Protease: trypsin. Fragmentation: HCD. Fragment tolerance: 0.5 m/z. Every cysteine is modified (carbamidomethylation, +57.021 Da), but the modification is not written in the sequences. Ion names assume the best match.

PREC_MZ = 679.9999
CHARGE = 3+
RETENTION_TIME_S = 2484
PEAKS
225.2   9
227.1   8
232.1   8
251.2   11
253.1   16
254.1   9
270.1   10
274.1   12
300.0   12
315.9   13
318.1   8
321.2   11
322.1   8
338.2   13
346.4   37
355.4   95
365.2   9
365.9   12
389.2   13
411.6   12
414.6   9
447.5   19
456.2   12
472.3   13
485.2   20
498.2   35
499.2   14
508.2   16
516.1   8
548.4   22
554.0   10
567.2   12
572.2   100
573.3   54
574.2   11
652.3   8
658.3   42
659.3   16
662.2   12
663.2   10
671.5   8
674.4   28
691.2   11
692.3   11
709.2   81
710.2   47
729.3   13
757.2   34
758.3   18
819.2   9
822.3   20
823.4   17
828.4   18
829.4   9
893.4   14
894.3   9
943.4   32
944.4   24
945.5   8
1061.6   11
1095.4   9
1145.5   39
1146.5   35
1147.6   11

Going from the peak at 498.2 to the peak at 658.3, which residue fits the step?
Observed difference: 160.1. Matching residue: cysteine (C) with carbamidomethylation. Residue mass: 160.0.

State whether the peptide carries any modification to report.
No, none.

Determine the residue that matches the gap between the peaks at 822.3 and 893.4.
The gap is 71.1, which matches alanine (A), residue mass 71.0.

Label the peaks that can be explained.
{"338.2": "y(2) +YR", "485.2": "y(3) +F", "572.2": "y(4) +S", "709.2": "y(5) +H", "822.3": "y(6) +L", "411.6": "y(6) 2+", "893.4": "y(7) +A", "1095.4": "y(9) +SD", "548.4": "y(9) 2+", "270.1": "b(2) +IR", "498.2": "b(4) +LD", "658.3": "b(5) +C", "757.2": "b(6) +V", "943.4": "b(8) +AD", "472.3": "b(8) 2+", "516.1": "b(9) 2+ +S", "1145.5": "b(10) +D", "253.1": "b(2)-NH3", "365.2": "b(3)-H2O", "828.4": "b(7) or y(14) 2+", "499.2": "b(4) isotope", "659.3": "b(5) isotope", "710.2": "y(5) isotope", "758.3": "b(6) isotope", "894.3": "y(7) isotope", "944.4": "b(8) isotope", "1146.5": "b(10) isotope"}

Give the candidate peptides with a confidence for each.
{"IRLDCVADSDALHSFYR": 0.99}

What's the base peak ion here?
You are looking at y(4) at m/z 572.2, which corresponds to the last 4 residues (SFYR), charge 1+.

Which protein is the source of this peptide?
Uncharacterized N-acetyltransferase YesJ (yesJ, O31513), residues 140 to 156.

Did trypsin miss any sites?
1, after R2.